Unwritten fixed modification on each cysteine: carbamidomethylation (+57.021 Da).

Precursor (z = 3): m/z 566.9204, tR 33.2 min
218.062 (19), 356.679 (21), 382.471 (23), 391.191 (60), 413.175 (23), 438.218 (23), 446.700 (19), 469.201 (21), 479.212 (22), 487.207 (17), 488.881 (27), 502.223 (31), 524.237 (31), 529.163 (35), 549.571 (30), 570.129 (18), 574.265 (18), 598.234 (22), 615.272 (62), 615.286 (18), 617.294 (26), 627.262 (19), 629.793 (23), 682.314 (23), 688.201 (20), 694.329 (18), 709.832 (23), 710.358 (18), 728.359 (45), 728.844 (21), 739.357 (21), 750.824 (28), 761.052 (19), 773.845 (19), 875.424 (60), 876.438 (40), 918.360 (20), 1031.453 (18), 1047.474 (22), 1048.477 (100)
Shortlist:
  YSSSNIGDFLHSTDR [0.90]
Mass error: -14.8 ppm; Bond coverage: 5 of 14; Measured neutral mass: 1697.739 Da
Ion assignments:
  391.191 y3
  438.218 y7^2
  524.237 y9^2
  615.286 y5
  710.358 y6-18
  728.359 y6
  875.424 y7
  1047.474 y9

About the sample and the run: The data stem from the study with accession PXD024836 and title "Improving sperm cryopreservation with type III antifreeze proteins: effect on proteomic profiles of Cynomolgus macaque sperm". Experimental condition: organism: Macaca fascicularis; material: sperm. The sample was digested using trypsin. Spectra from timsTOF Pro.